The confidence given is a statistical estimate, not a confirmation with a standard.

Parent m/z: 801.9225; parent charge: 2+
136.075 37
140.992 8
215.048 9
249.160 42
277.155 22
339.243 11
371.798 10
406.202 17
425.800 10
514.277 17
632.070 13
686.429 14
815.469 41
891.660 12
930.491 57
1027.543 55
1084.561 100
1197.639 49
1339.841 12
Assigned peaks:
- 686.429: y(6)
- 815.469: y(7)
- 930.491: y(8)
- 1027.543: y(9)
- 514.277: y(9)²⁺
- 1084.561: y(10)
- 1197.639: y(11)
- 277.155: b(2)
- 406.202: b(3)
- 249.160: a(2)
- 136.075: Imm-Y
Interpretation: LYELGPN[Deamidated]EIGELVR (0.99)
Modifications: deamidation on N7
Elemental formula: C72H115N17O24
Matched intensity: 84%
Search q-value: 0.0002

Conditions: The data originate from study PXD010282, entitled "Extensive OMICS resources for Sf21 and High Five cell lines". Species in the dataset: Spodoptera frugiperda and Trichoplusia ni. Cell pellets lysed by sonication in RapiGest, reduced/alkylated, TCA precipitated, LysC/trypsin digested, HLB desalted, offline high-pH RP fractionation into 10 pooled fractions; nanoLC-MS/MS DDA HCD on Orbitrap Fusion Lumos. The sample: strain: High Five; material: cells; extract: tryptic peptides, high pH reversed-phase prefractionated; method: MaxQuant Andromeda peak list, HCD FTMS. Digestion of the proteins employed trypsin. Processing: isotope clusters collapsed and converted to charge 1; other peaks left as measured.